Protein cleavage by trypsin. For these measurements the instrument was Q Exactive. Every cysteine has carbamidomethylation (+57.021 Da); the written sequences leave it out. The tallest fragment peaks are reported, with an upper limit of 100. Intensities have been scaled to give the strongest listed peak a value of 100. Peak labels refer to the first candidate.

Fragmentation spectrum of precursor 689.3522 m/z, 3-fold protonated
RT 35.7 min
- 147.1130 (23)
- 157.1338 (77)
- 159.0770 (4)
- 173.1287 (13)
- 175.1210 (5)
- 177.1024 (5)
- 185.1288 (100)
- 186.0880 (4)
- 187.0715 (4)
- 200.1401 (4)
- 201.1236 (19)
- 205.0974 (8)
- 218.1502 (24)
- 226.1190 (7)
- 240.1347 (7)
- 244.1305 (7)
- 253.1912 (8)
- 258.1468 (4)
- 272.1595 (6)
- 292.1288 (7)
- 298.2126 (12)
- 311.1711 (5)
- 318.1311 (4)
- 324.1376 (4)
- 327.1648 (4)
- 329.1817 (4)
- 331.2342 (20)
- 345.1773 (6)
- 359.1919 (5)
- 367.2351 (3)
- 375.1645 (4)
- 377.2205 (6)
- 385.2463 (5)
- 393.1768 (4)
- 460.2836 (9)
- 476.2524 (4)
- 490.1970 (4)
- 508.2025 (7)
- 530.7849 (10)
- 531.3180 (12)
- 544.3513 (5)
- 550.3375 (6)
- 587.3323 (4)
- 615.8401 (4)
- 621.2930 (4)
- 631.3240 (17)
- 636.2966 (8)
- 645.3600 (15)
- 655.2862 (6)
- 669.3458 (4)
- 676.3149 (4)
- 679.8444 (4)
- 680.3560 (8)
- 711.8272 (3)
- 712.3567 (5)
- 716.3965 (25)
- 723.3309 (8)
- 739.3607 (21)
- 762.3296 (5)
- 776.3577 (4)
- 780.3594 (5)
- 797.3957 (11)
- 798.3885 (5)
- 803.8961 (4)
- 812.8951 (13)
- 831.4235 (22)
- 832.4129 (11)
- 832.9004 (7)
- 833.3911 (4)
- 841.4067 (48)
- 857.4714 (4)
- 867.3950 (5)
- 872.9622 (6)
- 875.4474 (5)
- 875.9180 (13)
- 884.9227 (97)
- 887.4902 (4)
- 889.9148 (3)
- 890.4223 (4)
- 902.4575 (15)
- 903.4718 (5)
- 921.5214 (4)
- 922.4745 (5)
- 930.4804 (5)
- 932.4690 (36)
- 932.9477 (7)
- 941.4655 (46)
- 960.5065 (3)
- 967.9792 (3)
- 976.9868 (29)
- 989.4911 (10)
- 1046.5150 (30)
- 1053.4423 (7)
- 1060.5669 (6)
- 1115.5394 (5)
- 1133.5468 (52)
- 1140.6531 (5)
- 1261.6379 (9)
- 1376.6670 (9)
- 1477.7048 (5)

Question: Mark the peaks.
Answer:
mz,ion
147.11,y1
157.13,a2
159.08,int(SA)
177.10,int(GF-CO)
185.13,b2
186.09,int(AN)
187.07,int(AD)
200.14,y2-H2O
201.12,y2-NH3
205.10,int(GF)
218.15,y2
240.13,int(LSG-H2O)
244.13,int(DK)
258.15,int(LSG)
272.16,int(ALS)
292.13,int(SGF)
298.21,b3
327.16,int(TDK-H2O)
329.18,int(ALSG)
331.23,y3
345.18,int(TDK)
367.24,b4-H2O
385.25,b4
393.18,int(SGFT)
531.32,y5
631.32,y13++
645.36,y6
716.40,y7
739.36,y15++
803.90,b17++
812.90,y16++
831.42,y8
832.90,y17-NH3++
841.41,y17++
875.92,y18-H2O++
884.92,y18++
902.46,y9
932.47,y19-H2O++
932.95,y19-NH3++
941.47,y19++
967.98,y20-H2O++
976.99,y20++
989.49,y10
1046.52,y11
1115.54,y12-H2O
1133.55,y12
1261.64,y13
1376.67,y14
1477.70,y15

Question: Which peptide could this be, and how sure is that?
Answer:
1. LALSGFTDKSGSADANAELAK, 0.99

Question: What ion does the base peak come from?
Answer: The annotation at m/z 185.1288 is b2, which stands for the first 2 residues (LA), charge 1+.